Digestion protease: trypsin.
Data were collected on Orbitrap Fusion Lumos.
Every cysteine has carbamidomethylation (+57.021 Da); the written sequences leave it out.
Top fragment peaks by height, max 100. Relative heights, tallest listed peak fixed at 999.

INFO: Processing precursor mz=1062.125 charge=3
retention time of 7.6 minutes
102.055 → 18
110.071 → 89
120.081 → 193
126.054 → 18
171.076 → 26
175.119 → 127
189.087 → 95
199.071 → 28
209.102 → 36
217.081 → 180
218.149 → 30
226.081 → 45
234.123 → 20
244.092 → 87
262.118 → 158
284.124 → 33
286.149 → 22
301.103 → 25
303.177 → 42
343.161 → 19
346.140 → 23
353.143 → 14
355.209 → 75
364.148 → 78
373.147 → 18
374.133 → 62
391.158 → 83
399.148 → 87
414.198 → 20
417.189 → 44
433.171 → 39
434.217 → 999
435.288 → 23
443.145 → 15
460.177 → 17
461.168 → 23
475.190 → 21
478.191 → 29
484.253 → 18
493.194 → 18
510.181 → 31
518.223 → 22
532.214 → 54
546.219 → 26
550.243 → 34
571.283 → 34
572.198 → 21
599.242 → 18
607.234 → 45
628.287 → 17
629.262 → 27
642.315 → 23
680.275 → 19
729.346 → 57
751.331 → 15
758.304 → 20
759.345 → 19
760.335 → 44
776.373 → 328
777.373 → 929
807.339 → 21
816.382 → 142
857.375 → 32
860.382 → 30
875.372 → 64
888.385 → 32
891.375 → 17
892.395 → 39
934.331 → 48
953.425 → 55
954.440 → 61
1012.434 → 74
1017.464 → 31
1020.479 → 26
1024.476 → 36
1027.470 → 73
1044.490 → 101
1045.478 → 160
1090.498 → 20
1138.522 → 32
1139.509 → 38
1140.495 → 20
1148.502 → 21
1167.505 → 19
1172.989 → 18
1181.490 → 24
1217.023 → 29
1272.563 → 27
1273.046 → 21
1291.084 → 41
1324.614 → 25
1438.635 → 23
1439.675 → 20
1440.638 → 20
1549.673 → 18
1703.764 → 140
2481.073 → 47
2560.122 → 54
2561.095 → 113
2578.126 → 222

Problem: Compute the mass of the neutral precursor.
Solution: 3183.353 Da, the result of (m/z minus 1.00728) times 3.

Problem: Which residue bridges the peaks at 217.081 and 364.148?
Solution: Peak-to-peak difference 147.067; matches phenylalanine (F), residue mass 147.068.

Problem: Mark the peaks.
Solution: imm(E) 102.055; imm(H) 110.071; imm(F) 120.081; a(2) 189.087; b(2)-18 199.071; b(2) 217.081; y(2) 218.149; int(EPG) 284.124; y(5)^2+ 286.149; b(3)-18 346.140; y(3) 355.209; b(3) 364.148; int(EFN-18) 373.147; int(EFN) 391.158; int(PGED) 399.148; b(4)-18 460.177; b(4)-17 461.168; b(4) 478.191; y(4) 484.253; int(EDFT) 493.194; int(PGEDF) 546.219; y(5) 571.283; b(5) 607.234; y(6) 642.315; y(7) 729.346; y(8) 816.382; y(9) 953.425; y(10) 1024.476; y(19)^2+ 1090.498; y(11) 1138.522; y(20)-17^2+ 1139.509; y(12) 1324.614; y(13) 1438.635; y(14)-17 1549.673; y(15) 1703.764; y(22) 2481.073; y(23)-18 2560.122; y(23)-17 2561.095; y(23) 2578.126

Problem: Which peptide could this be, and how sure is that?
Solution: SEFNEPGEDFTEVHQNWNAHSSASEHAK
Assignment confidence: 0.99

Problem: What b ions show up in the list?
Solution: b2, b3, b4 and b5.

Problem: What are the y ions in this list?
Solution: y2, y3, y4, y5, y6, y7, y8, y9, y10, y11, y12, y13, y15, y19, y22 and y23.

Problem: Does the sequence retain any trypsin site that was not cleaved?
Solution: None present.